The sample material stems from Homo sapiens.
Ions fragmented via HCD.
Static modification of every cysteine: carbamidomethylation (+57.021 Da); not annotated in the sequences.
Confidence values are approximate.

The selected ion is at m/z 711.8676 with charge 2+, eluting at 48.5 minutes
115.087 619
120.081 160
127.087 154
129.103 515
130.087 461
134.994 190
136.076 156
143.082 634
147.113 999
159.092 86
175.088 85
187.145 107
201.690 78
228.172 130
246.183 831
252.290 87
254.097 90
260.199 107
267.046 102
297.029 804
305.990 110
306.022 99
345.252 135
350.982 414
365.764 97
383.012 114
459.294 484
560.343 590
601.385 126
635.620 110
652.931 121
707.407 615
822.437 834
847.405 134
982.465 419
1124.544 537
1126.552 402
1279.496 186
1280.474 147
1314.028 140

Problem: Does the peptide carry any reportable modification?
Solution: No.

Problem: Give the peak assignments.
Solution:
int(AA-CO) 115.087
imm. F 120.081
y1-H2O 129.103
y1-NH3 130.087
int(AA) 143.082
y1 147.113
y2-H2O 228.172
y2 246.183
y3 345.252
y4 459.294
y5 560.343
y6 707.407
y7 822.437
y8 982.465

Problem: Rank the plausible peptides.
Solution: LKAAGCDFTNVVK
Reliability: 90%

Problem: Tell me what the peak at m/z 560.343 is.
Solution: For m/z 560.343, the assignment is y5: the last 5 residues (TNVVK), charge 1+.

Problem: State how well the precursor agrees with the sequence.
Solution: Calc. m/z 711.8741, error -9.2 ppm.

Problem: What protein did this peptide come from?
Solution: 2-iminobutanoate/2-iminopropanoate deaminase (RIDA, P52758), residues 66 to 78.

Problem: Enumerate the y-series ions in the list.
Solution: y1, y2, y3, y4, y5, y6, y7 and y8.